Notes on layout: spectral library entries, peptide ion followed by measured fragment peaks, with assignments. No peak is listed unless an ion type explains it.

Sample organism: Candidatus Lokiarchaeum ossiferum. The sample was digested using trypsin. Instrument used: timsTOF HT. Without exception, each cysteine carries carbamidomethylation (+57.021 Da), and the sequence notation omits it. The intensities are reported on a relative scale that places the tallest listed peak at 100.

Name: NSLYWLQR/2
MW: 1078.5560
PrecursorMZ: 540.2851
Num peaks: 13
286.152 9 y2-NH3
315.166 11 b3
399.233 8 y3-NH3
416.261 23 y3
585.309 9 y4-NH3
602.340 80 y4
664.314 17 b5
765.403 100 y5
777.393 8 b6
878.490 22 y6
879.491 22 y6 13C
948.491 9 y7-NH3
965.530 15 y7
Reliability: very strong, 99%

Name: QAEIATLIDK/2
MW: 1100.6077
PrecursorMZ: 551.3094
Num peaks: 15
244.129 6 y2-H2O
311.132 19 b3-H2O
312.118 16 b3-NH3
375.223 13 y3
399.263 5 int IATL
425.202 14 b4-NH3
488.312 6 y4
542.309 97 precursor-H2O++
589.357 23 y5
597.288 8 b6-NH3
660.394 100 y6
709.384 17 b7-H2O
773.469 33 y7
902.520 28 y8
973.553 6 y9
Reliability: very strong, 99%

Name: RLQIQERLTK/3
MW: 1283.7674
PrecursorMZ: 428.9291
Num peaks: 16
361.240 16 y3
370.253 28 a3
387.729 17 y6++
398.248 96 b3
422.925 24 precursor-H2O+++
454.259 17 b7-NH3++
462.773 28 b7++
511.336 45 b4
519.314 59 b8++
560.830 40 b9-H2O++
561.331 49 b9-NH3++
564.842 19 y9++
569.838 90 b9++
570.340 100 b9++ 13C
646.389 59 y5
774.448 81 y6
Reliability: very strong, 99%

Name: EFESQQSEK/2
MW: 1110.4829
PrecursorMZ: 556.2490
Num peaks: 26
216.099 5 int SQ
249.121 24 a2
259.104 5 b2-H2O
276.152 8 y2
277.114 8 b2
345.175 5 y3-H2O
363.186 23 y3
388.151 6 b3-H2O
406.160 4 b3
431.190 3 int SQQS
473.235 10 y4-H2O
474.220 12 y4-NH3
475.183 9 b4-H2O
491.248 29 y4
491.732 5 y8++
493.201 3 b4
601.287 5 y5-H2O
602.283 7 y5-NH3
619.304 33 y5
688.329 10 y6-H2O
689.307 9 y6-NH3
706.337 100 y6
817.362 7 y7-H2O
819.320 3 b7-NH3
835.381 66 y7
982.448 5 y8
Reliability: very strong, 99%

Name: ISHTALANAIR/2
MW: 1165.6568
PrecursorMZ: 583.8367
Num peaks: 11
338.181 16 b3
439.224 15 b4
474.778 10 y9-H2O++
483.780 51 y9++
492.255 16 b5-H2O
510.270 25 b5
527.296 32 y10++
574.824 11 precursor-H2O++
657.408 26 y6
728.438 19 y7
829.488 100 y8
Reliability: very strong, 99%